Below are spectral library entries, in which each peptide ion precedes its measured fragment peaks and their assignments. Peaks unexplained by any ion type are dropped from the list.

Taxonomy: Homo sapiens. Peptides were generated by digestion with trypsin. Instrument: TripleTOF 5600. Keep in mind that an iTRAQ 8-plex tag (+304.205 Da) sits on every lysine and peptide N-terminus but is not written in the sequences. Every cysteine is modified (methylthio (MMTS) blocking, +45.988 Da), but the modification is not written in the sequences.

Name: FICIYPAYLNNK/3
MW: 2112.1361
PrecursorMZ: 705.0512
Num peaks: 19
136.0765 100 Y immonium
141.1024 28 int PA-CO
169.0978 24 int PA
305.2130 26 tag ion
424.2846 12 a(1)
451.3223 37 y(1)
452.2827 44 b(1)
537.3645 8 a(2)
565.3606 34 b(2)
679.4171 30 y(3)
686.3594 8 a(3)
714.3576 50 b(3)
774.4692 9 y(4)-H2O
792.4829 18 y(4)
799.4455 5 a(4)
827.4337 30 b(4)
990.4937 34 b(5)
1087.5613 6 b(6)
1158.5885 12 b(7)
Confidence in the match: 99%

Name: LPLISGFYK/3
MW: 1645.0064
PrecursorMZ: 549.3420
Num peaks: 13
136.0753 10 Y immonium
305.2097 9 tag ion
390.3008 7 a(1)
418.2920 100 b(1)
451.3206 29 y(1)
515.3583 6 b(2)
614.3781 33 y(2)
628.4348 64 b(3)
741.5076 3 b(4)
761.4517 3 y(3)
818.4595 5 y(4)
885.5568 9 b(6)
905.5122 5 y(5)
Confidence in the match: 99%

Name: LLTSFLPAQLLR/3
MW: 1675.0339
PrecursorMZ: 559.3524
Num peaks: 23
101.0720 3 Q immonium
169.0988 7 int PA
175.1216 12 y(1)
242.1510 5 int QL
297.1563 27 int PAQ
313.1876 7 int AQL
390.3026 4 a(1)
410.2404 8 int LPAQ
418.2957 52 b(1)
523.3269 4 int PAQLL
529.3371 9 y(4)
531.3781 18 b(2)
600.3880 13 y(5)
614.4091 8 b(3)-H2O
632.4359 7 b(3)
697.4365 100 y(6)
701.4470 26 b(4)-H2O
719.4483 12 b(4)
810.5262 9 y(7)
848.5085 10 b(5)-H2O
866.5303 9 b(5)
957.5955 3 y(8)
979.5971 3 b(6)
Confidence in the match: 99%

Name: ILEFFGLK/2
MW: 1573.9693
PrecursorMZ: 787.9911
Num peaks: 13
305.2100 31 tag ion
390.2983 15 a(1)
418.2990 100 b(1)
451.3156 48 y(1)
531.3757 20 b(2)
621.4187 13 y(3)
768.4765 15 y(4)
807.4790 20 b(4)
915.5727 13 y(5)
954.5377 10 b(5)
1011.5919 11 b(6)
1044.6094 6 y(6)
1157.6781 25 y(7)
Confidence in the match: 99%